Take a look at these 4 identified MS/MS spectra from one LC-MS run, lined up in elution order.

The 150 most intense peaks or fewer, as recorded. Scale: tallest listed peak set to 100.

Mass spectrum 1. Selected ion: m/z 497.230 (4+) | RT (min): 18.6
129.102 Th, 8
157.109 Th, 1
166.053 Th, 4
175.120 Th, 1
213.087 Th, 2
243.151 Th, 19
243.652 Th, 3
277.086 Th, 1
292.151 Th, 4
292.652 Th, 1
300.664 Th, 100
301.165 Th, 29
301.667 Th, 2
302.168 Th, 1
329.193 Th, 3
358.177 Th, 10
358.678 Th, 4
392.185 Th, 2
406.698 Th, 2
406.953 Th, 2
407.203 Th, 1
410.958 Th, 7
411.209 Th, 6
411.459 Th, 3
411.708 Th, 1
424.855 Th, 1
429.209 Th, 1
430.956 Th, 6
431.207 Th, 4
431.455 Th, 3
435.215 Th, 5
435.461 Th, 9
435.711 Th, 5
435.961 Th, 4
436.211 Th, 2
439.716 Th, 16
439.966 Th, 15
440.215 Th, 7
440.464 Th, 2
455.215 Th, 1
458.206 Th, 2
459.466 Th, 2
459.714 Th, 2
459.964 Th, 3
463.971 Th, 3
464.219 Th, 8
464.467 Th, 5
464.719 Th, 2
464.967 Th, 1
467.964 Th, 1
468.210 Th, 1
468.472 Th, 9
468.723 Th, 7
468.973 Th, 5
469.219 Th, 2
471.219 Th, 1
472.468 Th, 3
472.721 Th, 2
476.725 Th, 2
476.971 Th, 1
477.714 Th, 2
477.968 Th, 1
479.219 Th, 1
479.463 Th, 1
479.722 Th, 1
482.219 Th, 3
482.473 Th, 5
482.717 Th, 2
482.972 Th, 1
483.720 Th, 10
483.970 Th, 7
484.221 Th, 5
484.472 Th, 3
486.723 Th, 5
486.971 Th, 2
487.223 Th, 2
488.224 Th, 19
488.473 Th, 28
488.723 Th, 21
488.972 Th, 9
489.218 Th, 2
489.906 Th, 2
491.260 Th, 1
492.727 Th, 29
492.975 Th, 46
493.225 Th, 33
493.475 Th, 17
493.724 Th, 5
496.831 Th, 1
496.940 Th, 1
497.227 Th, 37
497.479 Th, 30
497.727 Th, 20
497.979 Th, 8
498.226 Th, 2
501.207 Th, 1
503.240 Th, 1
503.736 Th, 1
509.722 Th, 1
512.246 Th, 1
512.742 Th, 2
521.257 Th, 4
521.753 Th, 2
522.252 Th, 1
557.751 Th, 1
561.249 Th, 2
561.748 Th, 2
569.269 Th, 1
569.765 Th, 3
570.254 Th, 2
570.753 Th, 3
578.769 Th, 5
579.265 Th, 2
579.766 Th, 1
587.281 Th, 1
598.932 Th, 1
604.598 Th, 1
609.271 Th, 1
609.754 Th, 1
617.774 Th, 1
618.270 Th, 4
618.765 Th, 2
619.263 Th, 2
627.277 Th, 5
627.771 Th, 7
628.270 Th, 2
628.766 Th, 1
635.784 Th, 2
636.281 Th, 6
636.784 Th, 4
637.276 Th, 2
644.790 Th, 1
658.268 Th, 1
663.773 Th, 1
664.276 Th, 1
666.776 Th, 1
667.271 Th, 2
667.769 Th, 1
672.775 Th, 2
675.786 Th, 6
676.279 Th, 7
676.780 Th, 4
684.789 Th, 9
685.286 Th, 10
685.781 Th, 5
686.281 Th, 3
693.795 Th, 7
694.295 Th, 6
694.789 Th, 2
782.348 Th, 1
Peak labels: y1+ (175.120); y3+ (329.193); y4++ (243.151); y5++ (300.664); y6++ (358.177); y9++ (509.722); y10+++ (392.185); y14++++ (410.958); y15++++ (439.716); y16++++ (468.472); b10++ (578.769); b11++ (636.281); b12++ (693.795); b13+++ (501.207); b16+++ (604.598); y1-H2O+ (157.109); y5-NH3++ (292.151); b10-H2O++ (569.765); b10-NH3++ (570.254); b11-H2O++ (627.277); b11-NH3++ (627.771); b12-H2O++ (684.789); b12-NH3++ (685.286); prec-H2O++++ (492.727); prec-NH3++++ (492.975); prec++++ (497.227); y4++ isotope (243.652); y5-NH3++ isotope (292.652); y5++ isotope (301.165); y5++ 2nd isotope (301.667); y5++ 3rd isotope (302.168); y6++ isotope (358.678); y14++++ isotope (411.209); y14++++ 2nd isotope (411.459); y14++++ 3rd isotope (411.708); y15++++ isotope (439.966); y15++++ 2nd isotope (440.215); y15++++ 3rd isotope (440.464); y16++++ isotope (468.723); y16++++ 2nd isotope (468.973); prec-NH3++++ isotope (493.225); prec-NH3++++ 2nd isotope (493.475); prec-NH3++++ 3rd isotope (493.724); prec++++ isotope (497.479); prec++++ 2nd isotope (497.727); prec++++ 3rd isotope (497.979); b10-NH3++ isotope (570.753); b10++ isotope (579.265); b10++ 2nd isotope (579.766); b11-NH3++ isotope (628.270); b11-NH3++ 2nd isotope (628.766); b11++ isotope (636.784); b12++ isotope (694.295)
Suggested sequence: DDDRGPRRGMDDDRGPR [firm]

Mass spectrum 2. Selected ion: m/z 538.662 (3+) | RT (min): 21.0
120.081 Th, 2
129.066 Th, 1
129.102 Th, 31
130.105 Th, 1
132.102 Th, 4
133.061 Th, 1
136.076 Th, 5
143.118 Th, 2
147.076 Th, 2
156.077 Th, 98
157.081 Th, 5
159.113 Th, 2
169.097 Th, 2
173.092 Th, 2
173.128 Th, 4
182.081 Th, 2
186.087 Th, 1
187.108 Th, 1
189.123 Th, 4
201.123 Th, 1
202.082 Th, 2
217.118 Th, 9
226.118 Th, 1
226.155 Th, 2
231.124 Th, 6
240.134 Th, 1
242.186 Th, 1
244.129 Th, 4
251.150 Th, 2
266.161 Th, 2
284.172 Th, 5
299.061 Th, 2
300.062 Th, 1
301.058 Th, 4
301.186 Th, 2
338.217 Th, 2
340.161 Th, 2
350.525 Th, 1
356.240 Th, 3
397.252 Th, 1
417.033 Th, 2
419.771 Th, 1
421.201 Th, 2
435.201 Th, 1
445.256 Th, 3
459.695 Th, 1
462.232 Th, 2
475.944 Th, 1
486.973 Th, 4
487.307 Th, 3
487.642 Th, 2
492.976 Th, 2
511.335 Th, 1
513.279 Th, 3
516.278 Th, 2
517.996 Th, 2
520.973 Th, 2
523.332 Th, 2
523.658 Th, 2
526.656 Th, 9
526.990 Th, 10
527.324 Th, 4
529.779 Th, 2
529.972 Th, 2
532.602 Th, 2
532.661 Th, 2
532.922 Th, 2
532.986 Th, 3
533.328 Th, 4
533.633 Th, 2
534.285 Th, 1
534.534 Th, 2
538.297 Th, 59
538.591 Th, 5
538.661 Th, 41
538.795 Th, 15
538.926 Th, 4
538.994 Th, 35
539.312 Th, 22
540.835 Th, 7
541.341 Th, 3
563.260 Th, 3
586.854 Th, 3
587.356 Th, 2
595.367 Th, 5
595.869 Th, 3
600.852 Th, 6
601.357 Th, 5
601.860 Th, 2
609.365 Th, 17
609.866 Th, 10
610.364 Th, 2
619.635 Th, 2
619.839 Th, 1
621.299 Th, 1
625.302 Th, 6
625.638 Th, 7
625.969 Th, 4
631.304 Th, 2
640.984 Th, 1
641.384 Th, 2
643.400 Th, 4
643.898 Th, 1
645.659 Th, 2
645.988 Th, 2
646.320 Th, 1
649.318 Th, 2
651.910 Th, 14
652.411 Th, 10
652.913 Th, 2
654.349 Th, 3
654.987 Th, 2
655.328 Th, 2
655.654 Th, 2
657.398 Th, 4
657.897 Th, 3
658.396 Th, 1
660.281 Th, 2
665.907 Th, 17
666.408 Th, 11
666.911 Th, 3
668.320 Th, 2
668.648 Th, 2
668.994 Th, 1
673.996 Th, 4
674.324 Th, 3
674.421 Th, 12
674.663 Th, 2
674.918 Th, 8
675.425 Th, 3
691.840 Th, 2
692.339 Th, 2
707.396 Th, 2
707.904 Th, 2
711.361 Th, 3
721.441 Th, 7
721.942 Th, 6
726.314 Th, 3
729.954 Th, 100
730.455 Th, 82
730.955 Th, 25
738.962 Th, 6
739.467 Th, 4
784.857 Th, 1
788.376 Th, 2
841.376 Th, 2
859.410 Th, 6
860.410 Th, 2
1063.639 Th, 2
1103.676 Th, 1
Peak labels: y1+ (156.077); y2+ (284.172); y3+ (397.252); b3+ (356.240); b7++ (419.771); b9++ (540.835); b10++ (609.365); b11++ (665.907); b12++ (729.954); y2-H2O+ (266.161); b9-NH3+ (1063.639); b10-NH3++ (600.852); b11-NH3++ (657.398); b12-NH3++ (721.441); prec-H2O+++ (532.661); prec-NH3+++ (532.986); prec+++ (538.661); IK internal (242.186); HI internal (251.150); y1+ isotope (157.081); prec+++ isotope (538.994); b9++ isotope (541.341); b10-NH3++ isotope (601.357); b10-NH3++ 2nd isotope (601.860); b10++ isotope (609.866); b10++ 2nd isotope (610.364); b11-NH3++ isotope (657.897); b11-NH3++ 2nd isotope (658.396); b11++ isotope (666.408); b11++ 2nd isotope (666.911); b12-NH3++ isotope (721.942); b12++ isotope (730.455); b12++ 2nd isotope (730.955)
Suggested sequence: AKRINVRIEHIKH [firm]

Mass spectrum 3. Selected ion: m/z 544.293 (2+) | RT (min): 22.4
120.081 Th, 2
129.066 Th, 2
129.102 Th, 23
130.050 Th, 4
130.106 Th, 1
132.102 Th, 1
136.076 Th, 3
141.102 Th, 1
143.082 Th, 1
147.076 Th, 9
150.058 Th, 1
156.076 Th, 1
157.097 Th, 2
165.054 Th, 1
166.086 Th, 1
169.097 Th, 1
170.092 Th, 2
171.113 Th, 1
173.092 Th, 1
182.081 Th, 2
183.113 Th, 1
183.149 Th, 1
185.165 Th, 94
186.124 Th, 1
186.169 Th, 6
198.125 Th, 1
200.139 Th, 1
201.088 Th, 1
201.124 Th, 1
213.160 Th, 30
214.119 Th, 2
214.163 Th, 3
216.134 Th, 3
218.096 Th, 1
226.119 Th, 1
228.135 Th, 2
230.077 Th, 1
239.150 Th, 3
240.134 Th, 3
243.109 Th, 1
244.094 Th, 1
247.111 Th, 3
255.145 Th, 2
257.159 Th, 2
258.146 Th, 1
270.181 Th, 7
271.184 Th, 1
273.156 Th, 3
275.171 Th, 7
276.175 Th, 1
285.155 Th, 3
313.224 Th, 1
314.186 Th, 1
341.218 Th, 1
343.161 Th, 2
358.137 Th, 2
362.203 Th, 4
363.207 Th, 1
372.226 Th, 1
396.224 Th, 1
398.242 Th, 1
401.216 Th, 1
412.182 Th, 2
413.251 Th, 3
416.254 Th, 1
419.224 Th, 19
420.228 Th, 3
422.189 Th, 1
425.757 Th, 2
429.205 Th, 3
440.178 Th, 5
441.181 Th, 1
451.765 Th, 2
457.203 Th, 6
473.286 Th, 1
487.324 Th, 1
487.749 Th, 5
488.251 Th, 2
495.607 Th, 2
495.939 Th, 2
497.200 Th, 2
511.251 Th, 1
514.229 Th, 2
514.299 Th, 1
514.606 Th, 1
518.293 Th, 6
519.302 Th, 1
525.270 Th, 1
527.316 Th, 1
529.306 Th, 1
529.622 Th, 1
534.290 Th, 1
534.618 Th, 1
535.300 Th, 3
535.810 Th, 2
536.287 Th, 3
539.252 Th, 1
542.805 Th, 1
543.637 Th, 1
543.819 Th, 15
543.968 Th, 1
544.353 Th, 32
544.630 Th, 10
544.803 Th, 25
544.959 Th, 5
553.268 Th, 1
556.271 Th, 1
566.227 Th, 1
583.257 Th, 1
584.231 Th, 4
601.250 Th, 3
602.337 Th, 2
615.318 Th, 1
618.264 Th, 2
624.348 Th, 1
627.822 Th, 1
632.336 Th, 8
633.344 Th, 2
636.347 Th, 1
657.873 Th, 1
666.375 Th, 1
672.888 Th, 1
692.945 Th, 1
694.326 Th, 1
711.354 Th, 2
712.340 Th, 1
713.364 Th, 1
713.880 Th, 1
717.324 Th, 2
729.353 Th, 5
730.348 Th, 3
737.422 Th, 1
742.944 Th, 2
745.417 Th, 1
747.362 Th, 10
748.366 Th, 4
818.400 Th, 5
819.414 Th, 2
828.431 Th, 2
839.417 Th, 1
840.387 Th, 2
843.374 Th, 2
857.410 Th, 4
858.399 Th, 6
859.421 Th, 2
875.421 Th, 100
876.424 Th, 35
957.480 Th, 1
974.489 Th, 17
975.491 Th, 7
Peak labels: y1+ (147.076); y2+ (275.171); y3+ (362.203); y4+ (419.224); y5+ (518.293); y6+ (632.336); y7+ (747.362); y8+ (818.400); y9+ (875.421); y10+ (974.489); y10++ (487.749); b2+ (213.160); b3+ (270.181); b4+ (341.218); y1-H2O+ (129.066); y1-NH3+ (130.050); y2-H2O+ (257.159); y2-NH3+ (258.146); y4-H2O+ (401.216); y7-H2O+ (729.353); y9-H2O+ (857.410); y9-NH3+ (858.399); y9-H2O++ (429.205); a2+ (185.165); a4+ (313.224); VG-CO internal (129.102); VG internal (157.097); NV-CO internal (186.124); SK-H2O internal (198.125); NV internal (214.119); SK internal (216.134); VGA internal (228.135); DN internal (230.077); GAD internal (244.094); GSK-H2O internal (255.145); GSK internal (273.156); VGAD internal (343.161); GADN internal (358.137); VGSK internal (372.226); VG-CO internal isotope (130.106); a2+ isotope (186.169); b2+ isotope (214.163); b3+ isotope (271.184); y2+ isotope (276.175); y3+ isotope (363.207); y4+ isotope (420.228); y10++ isotope (488.251); y6+ isotope (633.344); y7+ isotope (748.366); y9+ isotope (876.424); y10+ isotope (975.491)
Suggested sequence: IVGADNVGSKQ [firm]

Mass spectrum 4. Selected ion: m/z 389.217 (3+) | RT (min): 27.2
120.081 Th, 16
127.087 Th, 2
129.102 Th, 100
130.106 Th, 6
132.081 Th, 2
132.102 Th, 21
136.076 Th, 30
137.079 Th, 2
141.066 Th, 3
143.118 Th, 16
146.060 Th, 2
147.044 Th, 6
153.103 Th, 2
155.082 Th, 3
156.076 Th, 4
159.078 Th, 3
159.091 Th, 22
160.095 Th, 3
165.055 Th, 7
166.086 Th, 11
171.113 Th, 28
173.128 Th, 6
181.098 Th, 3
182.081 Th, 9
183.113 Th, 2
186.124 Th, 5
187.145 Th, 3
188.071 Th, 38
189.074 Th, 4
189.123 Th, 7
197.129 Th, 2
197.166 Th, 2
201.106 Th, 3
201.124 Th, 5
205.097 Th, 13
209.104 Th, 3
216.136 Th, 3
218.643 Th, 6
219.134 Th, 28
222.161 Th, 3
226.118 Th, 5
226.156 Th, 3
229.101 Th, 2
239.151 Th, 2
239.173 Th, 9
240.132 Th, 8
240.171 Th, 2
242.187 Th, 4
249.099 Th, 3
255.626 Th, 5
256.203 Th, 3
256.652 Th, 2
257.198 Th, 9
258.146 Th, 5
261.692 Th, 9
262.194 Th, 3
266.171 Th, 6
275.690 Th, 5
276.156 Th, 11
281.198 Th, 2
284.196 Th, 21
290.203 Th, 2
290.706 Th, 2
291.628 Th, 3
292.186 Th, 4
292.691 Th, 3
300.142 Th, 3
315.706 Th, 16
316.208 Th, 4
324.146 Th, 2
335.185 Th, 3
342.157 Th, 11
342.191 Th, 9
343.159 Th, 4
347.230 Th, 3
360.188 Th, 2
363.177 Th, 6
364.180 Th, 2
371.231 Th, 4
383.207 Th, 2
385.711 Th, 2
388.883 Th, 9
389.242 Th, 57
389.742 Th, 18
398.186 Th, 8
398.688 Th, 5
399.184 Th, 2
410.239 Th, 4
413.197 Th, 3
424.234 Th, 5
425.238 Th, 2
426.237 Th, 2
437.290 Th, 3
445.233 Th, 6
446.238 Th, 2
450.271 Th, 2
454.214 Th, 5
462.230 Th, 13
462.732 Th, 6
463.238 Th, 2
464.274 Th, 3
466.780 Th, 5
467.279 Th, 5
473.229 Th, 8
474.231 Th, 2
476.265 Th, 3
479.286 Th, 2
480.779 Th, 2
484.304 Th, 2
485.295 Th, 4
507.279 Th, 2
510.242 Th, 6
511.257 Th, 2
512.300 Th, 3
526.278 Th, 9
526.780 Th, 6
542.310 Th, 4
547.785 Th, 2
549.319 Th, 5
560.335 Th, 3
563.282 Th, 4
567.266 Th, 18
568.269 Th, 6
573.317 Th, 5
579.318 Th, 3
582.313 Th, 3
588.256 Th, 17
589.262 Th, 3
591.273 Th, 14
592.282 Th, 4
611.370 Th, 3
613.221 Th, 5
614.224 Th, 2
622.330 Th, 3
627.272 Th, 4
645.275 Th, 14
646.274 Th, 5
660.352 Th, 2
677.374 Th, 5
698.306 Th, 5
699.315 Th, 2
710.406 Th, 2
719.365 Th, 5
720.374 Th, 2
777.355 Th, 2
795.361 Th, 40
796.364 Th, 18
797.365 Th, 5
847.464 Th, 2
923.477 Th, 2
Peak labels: y1+ (205.097); y2+ (342.157); y3+ (413.197); y4+ (510.242); y4++ (255.626); y5+ (567.266); y6+ (698.306); y7+ (795.361); y7++ (398.186); y8++ (462.230); y9++ (526.278); b2+ (242.187); b9++ (480.779); y2-H2O+ (324.146); prec-NH3+++ (383.207); prec+++ (388.883); imm(W) (159.091); imm(W) isotope (160.095); y2+ isotope (343.159); y7++ isotope (398.688); y8++ isotope (462.732); y8++ 2nd isotope (463.238); y9++ isotope (526.780); y5+ isotope (568.269); y6+ isotope (699.315); y7+ isotope (796.364); y7+ 2nd isotope (797.365)
Suggested sequence: LKKPMGPAHW as its M+1 isotope [firm]

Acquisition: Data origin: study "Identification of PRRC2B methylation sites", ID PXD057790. The sample material stems from Homo sapiens. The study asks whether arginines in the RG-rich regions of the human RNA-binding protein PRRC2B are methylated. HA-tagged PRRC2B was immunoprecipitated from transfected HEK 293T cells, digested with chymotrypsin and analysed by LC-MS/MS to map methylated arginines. Conditions of this sample: strain: HEK 293T; extract: chymotrypsin digest. Peptides were produced with chymotrypsin as the protease. These are HCD spectra acquired on Q Exactive.